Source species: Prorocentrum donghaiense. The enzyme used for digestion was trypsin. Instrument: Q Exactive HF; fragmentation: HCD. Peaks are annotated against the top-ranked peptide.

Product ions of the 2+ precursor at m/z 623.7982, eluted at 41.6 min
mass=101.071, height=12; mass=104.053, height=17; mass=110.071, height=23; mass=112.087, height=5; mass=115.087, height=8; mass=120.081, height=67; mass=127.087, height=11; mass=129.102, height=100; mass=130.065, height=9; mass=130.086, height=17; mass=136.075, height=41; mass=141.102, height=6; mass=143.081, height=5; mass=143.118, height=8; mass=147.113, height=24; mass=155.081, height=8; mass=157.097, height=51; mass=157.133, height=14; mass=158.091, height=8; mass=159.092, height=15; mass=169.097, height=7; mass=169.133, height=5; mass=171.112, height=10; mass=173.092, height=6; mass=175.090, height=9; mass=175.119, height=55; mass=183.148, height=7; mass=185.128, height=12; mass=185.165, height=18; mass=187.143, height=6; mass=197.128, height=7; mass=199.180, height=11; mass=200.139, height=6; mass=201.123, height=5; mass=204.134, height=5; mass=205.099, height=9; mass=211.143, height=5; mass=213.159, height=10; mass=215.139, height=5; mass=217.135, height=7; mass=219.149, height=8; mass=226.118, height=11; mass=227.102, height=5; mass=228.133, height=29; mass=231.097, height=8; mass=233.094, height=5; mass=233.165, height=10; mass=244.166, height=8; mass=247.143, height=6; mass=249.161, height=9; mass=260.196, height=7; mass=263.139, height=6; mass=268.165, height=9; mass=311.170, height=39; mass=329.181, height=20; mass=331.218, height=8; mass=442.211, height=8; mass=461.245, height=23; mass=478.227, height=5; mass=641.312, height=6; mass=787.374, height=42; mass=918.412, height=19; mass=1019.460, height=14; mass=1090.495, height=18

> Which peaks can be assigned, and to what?
immonium Q at 101.071 | immonium M at 104.053 | immonium R-NH3 at 112.087 | a1 at 129.102 | immonium Y at 136.075 | internal-AT-H2O at 155.081 | b1 at 157.097 | y1-NH3 at 158.091 | internal-AT at 173.092 | y1 at 175.119 | a2 at 200.139 | internal-TM-CO at 205.099 | b2 at 228.133 | internal-TM at 233.094 | b3-H2O at 311.170 | b3 at 329.181 | b4-H2O at 442.211 | y4 at 461.245 | y6 at 787.374 | y7 at 918.412 | y8 at 1019.460 | y9 at 1090.495

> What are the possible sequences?
[Carbamyl]-IATMYYGTQR
How sure: 0.90